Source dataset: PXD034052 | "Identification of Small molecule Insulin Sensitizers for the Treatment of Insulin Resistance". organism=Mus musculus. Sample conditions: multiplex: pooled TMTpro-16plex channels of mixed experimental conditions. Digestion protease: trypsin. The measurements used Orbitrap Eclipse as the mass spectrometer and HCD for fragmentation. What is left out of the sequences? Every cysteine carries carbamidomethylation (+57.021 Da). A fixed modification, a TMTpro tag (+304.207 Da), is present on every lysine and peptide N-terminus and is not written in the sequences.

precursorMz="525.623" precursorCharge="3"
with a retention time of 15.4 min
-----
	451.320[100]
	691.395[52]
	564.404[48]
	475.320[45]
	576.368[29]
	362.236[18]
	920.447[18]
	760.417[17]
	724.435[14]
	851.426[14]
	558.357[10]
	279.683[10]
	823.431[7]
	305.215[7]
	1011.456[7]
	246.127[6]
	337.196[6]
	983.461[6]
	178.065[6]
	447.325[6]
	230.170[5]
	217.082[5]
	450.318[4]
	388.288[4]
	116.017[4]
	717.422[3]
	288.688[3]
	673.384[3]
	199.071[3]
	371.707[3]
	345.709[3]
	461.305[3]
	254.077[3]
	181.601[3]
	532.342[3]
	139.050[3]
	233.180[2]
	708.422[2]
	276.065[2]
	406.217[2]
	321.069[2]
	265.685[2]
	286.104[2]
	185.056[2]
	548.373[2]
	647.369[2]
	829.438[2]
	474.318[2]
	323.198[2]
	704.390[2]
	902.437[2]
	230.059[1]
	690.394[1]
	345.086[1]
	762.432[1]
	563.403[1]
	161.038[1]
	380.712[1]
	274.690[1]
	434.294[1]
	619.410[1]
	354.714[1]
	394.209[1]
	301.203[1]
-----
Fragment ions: 451.320 -> y1, 564.404 -> y2, 724.435 -> y3, 362.236 -> b1, 475.320 -> b2, 576.368 -> b3, 691.395 -> b4, 851.426 -> b5, 1011.456 -> b6, 434.294 -> y1-NH3, 558.357 -> b3-H2O, 673.384 -> b4-H2O, 447.325 -> a2, 548.373 -> a3, 823.431 -> a5, 983.461 -> a6, 199.071 -> internal TD-H2O, 217.082 -> internal TD, 276.065 -> internal DC, 321.069 -> internal CC, 305.215 -> tag ion
Possible peptides:
1) GLTDCCLK | 0.99
Formula: C54[13C]14H117N13[15N]4O20S2
Calculated monoisotopic mass: 1573.8453 Da
Explained intensity: 73%
Taxon: Mus musculus
Neutral mass: 1573.847 Da
Stretches of unproven order: none